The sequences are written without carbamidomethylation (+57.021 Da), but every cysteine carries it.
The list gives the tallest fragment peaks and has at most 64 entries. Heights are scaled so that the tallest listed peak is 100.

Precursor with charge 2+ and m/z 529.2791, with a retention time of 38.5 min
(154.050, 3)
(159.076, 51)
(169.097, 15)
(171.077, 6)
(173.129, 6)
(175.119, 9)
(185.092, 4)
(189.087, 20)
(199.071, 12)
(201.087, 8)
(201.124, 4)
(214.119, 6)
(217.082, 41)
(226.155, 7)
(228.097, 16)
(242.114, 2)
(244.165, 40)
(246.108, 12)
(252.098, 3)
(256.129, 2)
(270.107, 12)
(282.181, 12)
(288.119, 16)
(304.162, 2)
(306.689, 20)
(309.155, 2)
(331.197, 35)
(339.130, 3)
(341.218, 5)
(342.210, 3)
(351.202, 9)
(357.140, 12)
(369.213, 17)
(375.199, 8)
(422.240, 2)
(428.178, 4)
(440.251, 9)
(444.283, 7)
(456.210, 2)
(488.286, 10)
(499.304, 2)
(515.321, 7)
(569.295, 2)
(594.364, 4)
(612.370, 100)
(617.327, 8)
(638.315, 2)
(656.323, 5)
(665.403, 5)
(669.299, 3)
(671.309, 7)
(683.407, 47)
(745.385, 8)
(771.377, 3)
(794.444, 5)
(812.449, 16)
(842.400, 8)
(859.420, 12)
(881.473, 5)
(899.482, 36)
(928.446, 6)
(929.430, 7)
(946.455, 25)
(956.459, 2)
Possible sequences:
1) SASEAPALSPK: 99%
Calculated monoisotopic mass: 1056.5451 Da | Precursor error: -1.4 ppm | Intensity explained: 75% | Cleavages seen: 8 of 10 | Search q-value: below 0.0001 | Protein match: DNA topoisomerase 1 (topA, Q9HZJ5) | Species: Pseudomonas aeruginosa
Labelled peaks:
m/z 612.370: y(6)+
m/z 159.076: b(2)+
m/z 683.407: y(7)+
m/z 217.082: int SE
m/z 244.165: y(2)+
m/z 899.482: y(9)+
m/z 331.197: y(3)+
m/z 189.087: int SE-CO
m/z 306.689: y(6)++
m/z 369.213: int PALS
m/z 812.449: y(8)+
m/z 228.097: b(3)-H2O+
m/z 288.119: int ASE
m/z 169.097: int AP
m/z 246.108: b(3)+
m/z 357.140: b(4)-H2O+
m/z 199.071: int SE-H2O
m/z 270.107: int ASE-H2O
m/z 282.181: int PAL
m/z 201.087: int EA
m/z 444.283: y(4)+
m/z 226.155: y(2)-H2O+
m/z 515.321: y(5)+
m/z 881.473: y(9)-H2O+
m/z 665.403: y(7)-H2O+
m/z 794.444: y(8)-H2O+
m/z 428.178: b(5)-H2O+
m/z 594.364: y(6)-H2O+
m/z 185.092: int SP
m/z 342.210: y(7)++
Apparently also in the isolation window: ISNQELAER, charge 2, m/z 530.28; its peaks: y(1)+ 175.119, b(2)+ 201.124, y(2)+ 304.162, y(3)+ 375.199, y(5)+ 617.327, y(6)+ 745.385, y(7)+ 859.420, y(8)+ 946.455

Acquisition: Organism(s): Pseudomonas aeruginosa PAO1. The sample: material: cells; medium: M9 minimal medium; time: 16 h (mid-log phase). Proteins were subjected to digestion with trypsin. The mass spectrometer was Q Exactive.